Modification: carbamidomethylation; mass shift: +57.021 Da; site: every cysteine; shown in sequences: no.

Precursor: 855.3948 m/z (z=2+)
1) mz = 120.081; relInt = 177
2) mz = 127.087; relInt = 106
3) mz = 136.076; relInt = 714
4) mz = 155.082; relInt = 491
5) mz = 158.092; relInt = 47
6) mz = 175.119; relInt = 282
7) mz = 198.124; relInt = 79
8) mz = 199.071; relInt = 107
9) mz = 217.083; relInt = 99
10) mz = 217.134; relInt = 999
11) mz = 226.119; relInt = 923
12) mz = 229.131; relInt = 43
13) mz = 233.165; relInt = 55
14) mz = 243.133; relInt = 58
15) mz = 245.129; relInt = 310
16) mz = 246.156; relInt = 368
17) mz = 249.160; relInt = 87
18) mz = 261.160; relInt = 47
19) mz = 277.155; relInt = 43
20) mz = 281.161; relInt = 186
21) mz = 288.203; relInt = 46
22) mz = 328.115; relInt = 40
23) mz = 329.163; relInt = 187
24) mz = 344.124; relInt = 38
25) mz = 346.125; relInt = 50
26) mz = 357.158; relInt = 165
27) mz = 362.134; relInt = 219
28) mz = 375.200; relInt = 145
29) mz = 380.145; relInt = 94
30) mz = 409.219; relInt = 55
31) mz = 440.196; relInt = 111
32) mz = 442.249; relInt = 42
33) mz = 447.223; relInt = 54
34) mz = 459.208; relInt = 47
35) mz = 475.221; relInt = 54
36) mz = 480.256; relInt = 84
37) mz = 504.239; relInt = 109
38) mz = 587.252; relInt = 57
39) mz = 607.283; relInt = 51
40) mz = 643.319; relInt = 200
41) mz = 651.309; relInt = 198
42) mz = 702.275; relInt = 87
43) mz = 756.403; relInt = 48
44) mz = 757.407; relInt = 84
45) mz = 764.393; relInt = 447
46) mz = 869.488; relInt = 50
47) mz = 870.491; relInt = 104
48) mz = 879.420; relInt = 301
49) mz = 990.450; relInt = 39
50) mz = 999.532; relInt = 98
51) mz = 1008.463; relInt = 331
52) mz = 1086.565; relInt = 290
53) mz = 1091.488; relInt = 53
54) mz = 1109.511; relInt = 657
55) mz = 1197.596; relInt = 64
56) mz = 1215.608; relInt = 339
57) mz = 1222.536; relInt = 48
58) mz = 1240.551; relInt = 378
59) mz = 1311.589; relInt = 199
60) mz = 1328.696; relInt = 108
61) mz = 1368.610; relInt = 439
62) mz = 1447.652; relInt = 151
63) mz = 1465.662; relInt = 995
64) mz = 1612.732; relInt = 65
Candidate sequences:
1. PFPGAMTEDLFEEAR - almost certain
Mods: none; Formula: C76H112N18O25S; Backbone bonds with an ion: 14 of 14; Precursor neutral mass: 1708.775 Da
Peak annotations: a2 = 217.134, y13 = 1465.662, PGA internal = 226.119, y9 = 1109.511, PG internal = 155.082, y6 = 764.393, y12 = 1368.610, y10 = 1240.551, y2 = 246.156, y8 = 1008.463, b2 = 245.129, y7 = 879.420, y1 = 175.119, y11 = 1311.589, y5 = 651.309, immonium F = 120.081, PGAM internal = 357.158, y13-H2O = 1447.652, y3 = 375.200, y4 = 504.239, PG-CO internal = 127.087, y14 = 1612.732, PGAMTE internal = 587.252, LF-CO internal = 233.165, TED internal = 346.125, y10-H2O = 1222.536, y1-NH3 = 158.092, TEDL internal = 459.208, LF internal = 261.160, y2-NH3 = 229.131, TED-H2O internal = 328.115, y8-H2O = 990.450

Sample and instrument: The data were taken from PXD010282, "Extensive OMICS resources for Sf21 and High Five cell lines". Species in the dataset: Spodoptera frugiperda and Trichoplusia ni. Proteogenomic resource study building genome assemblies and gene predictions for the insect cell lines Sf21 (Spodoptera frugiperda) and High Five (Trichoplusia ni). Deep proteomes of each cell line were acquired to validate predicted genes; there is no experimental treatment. Conditions of this sample: strain: Sf21; material: cells; extract: tryptic peptides, high pH reversed-phase prefractionated; method: MaxQuant Andromeda peak list, HCD FTMS. The protease used was trypsin. Processing: isotope clusters collapsed and converted to charge 1; other peaks left as measured.